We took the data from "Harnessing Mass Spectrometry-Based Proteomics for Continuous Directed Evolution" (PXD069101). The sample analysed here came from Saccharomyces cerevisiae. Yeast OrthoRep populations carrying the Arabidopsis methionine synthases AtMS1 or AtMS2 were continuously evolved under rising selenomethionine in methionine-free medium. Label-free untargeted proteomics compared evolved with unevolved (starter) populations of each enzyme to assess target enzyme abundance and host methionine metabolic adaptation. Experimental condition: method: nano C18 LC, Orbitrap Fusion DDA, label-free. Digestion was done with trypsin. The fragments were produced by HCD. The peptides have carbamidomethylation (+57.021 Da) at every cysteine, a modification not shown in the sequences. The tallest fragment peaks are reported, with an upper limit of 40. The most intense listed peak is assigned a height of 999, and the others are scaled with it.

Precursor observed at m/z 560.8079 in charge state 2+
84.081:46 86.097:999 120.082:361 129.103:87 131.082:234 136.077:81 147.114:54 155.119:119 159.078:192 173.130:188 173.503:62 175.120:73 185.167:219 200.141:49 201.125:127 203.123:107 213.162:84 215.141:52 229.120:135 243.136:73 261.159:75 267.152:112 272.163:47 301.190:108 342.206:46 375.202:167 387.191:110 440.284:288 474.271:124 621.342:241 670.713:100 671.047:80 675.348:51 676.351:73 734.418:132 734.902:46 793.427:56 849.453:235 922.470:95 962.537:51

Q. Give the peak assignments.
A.
147.11: y1 +K
261.16: y2 +N
375.20: y3 +N
474.27: y4 +V
621.34: y5 +F
849.45: y7 +DI
962.54: y8 +I
159.08: b2 +SA
272.16: b3 +I
387.19: b4 +D
129.10: y1-H2O
131.08: a2
201.13: internal ID-CO
229.12: internal ID
342.21: internal IDI
84.08: imm. K-NH3
86.10: imm. L/I
120.08: imm. F

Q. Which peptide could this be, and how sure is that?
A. SAIDIFVNNK 0.99

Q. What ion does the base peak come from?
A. That peak, m/z 86.097, is imm. L/I: the immonium ion of leucine or isoleucine.

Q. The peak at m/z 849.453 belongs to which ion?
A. m/z 849.453 is labelled y7, which refers to the last 7 residues (DIFVNNK), charge 1+.

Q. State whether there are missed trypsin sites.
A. No missed cleavages.

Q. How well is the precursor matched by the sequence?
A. Error in ppm: +7.9 (calculated m/z 560.8035).